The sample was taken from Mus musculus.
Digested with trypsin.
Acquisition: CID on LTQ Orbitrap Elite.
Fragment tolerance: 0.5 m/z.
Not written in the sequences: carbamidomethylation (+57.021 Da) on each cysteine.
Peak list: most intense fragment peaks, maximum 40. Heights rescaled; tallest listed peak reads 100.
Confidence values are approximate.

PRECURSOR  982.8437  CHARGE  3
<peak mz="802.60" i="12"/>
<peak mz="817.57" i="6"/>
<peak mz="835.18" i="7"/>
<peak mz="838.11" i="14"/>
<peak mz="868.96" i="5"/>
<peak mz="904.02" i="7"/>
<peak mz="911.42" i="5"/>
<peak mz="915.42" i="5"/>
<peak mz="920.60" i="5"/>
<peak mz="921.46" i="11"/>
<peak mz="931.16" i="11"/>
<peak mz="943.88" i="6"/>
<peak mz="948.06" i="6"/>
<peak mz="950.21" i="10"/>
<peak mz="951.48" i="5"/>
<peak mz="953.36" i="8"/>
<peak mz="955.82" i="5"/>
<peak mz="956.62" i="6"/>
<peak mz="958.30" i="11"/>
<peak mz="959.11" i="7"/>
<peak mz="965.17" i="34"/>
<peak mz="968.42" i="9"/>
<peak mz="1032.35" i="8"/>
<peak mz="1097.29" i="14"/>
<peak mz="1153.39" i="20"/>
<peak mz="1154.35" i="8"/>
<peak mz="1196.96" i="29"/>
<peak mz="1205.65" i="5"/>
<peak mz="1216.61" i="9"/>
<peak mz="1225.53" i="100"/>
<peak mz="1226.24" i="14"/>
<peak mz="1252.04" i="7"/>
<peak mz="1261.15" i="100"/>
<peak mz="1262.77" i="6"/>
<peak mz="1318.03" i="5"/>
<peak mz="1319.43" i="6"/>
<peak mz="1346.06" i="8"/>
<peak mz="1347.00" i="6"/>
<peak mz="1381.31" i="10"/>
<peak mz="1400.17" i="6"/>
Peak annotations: y(15)(2+) 904.02, y(16)(2+) 968.42, y(18)(2+) 1097.29, y(19)(2+) 1153.39, y(21)(2+) 1225.53, y(22)(2+) 1261.15, b(23)(2+) 1205.65, b(25)(2+) 1319.43, y(21)-H2O(2+) 1216.61
Top candidate: LAAGLAGSLEEQMAGLRQQEQN(+0.98)IINYK
P(correct): 25%
Close rivals: LAAGLAGSLEEQMAGLRQQEQNIIN(+0.98)YK (prob. 15%); LAAGLAGSLEEQMAGLRQQEQ(+0.98)NIINYK (prob. 10%); LAAGLAGSLEEQMAGLRQ(+0.98)QEQNIINYK (prob. 10%)
The peaks do not settle the modification site.
Neutral mass: 2945.509 Da